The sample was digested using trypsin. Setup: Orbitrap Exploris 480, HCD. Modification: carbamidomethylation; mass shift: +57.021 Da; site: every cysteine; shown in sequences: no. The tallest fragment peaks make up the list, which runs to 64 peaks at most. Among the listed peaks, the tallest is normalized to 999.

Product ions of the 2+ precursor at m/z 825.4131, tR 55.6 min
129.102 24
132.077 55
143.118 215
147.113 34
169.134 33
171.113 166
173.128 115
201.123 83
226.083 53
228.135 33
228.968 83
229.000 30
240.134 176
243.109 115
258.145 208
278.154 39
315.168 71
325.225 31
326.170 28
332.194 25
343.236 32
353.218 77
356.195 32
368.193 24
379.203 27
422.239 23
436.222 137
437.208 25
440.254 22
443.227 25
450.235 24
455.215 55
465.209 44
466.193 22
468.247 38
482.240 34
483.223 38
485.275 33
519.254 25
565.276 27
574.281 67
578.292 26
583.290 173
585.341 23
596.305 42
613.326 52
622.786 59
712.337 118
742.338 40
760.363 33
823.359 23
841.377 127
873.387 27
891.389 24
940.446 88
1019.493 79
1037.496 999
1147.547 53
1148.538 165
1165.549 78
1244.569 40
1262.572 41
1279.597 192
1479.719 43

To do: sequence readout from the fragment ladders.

Precursor neutral mass is 1648.812 Da (m/z 825.4131, charge state 2+).

y series, C-terminal residue first, counted from water plus a proton (19.018):
y1 147.113: +128.095 = K
y2 278.154: +131.041 = M
y3 379.203: +101.049 = T
y4 436.222: +57.019 = G
y5 583.290: +147.068 = F
y6 712.337: +129.047 = E
y7 841.377: +129.040 = E
y8 940.446: +99.069 = V
y9 1037.496: +97.050 = P
y10 1165.549: +128.053 = Q
y11 1279.597: +114.048 = N
y13 1479.719: +200.122 = tentatively L/I + S, or T + V, order unknown
Final y -> MH+: 170.10 = tentatively A + V, or G + L/I, order unknown

b series (read from the N-terminus; start 1.007, a proton):
b2 171.113: +170.106 = tentatively A + V, or G + L/I, order unknown
b3 258.145: +87.032 = S
b5 485.275: +227.130 = tentatively A + R, or L/I + N, or Q + V, order unknown
b6 613.326: +128.051 = Q

Given the precursor mass, the b ion at 258.145 and the y ion at 1279.597 break bonds that are 113.08 apart: L/I

Combined: [170.106 Da]SLNQPVEEFGTMK. These steps give only the mass of each gap. L = Leu or Ile.

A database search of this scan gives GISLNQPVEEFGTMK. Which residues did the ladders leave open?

GI accounts for the 170.106 gap (calc. 170.106).
Total: 1648.813 Da calculated, 1648.812 Da from the precursor.

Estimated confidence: 0.99
Annotation: y1-H2O = 129.102, a2 = 143.118, y1 = 147.113, b2 = 171.113, internal IS-CO = 173.128, internal IS = 201.123, internal LN = 228.135, b3-H2O = 240.134, internal NQ = 243.109, b3 = 258.145, y2 = 278.154, internal SLN = 315.168, internal PVE = 326.170, b4-H2O = 353.218, internal LNQ = 356.195, y3 = 379.203, y4 = 436.222, internal SLNQ = 443.227, internal PVEE = 455.215, b5-NH3 = 468.247, b5 = 485.275, y9^2 = 519.254, y5-H2O = 565.276, y10-H2O^2 = 574.281, y5 = 583.290, b6-NH3 = 596.305, b6 = 613.326, y6 = 712.337, y7-H2O = 823.359, y7 = 841.377, y8 = 940.446, y9-H2O = 1019.493, y9 = 1037.496, y10-H2O = 1147.547, y10-NH3 = 1148.538, y10 = 1165.549, y11-NH3 = 1262.572, y11 = 1279.597, y13 = 1479.719